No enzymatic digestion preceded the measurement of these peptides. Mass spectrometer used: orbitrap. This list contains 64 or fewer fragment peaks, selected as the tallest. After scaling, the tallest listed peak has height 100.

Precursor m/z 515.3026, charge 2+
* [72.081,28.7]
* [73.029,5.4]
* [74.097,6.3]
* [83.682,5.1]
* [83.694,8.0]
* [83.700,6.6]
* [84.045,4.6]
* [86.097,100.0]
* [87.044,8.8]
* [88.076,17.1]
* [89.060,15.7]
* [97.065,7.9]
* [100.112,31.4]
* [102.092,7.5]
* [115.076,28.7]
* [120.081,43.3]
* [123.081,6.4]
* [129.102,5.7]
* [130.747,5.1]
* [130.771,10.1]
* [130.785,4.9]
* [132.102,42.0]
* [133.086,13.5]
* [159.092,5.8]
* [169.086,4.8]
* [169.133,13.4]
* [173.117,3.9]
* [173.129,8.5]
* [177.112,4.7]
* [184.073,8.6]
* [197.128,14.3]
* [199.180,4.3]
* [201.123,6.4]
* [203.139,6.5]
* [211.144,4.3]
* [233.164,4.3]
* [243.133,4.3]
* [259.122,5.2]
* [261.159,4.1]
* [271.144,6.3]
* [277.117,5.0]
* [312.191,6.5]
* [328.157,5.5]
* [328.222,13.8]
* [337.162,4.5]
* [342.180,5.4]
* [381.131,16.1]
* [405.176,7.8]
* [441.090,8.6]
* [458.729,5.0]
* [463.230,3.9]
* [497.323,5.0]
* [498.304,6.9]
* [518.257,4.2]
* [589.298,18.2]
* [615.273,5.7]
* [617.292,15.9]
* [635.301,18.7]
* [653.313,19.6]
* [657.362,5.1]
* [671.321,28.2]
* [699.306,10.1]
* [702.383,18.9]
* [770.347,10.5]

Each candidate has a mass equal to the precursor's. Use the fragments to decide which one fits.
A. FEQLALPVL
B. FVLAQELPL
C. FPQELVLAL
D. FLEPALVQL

It is A, FEQLALPVL. Counting the matched b and y ions gives 7 for A, 1 for B, 2 for C and 2 for D.

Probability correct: 0.99
Fragment ions:
imm V: 72.081
imm E-18: 84.045
imm L/I: 86.097
imm F: 120.081
y1: 132.102
b2: 277.117
y3: 328.222
b3: 405.176
b4: 518.257
b5: 589.298
b6: 702.383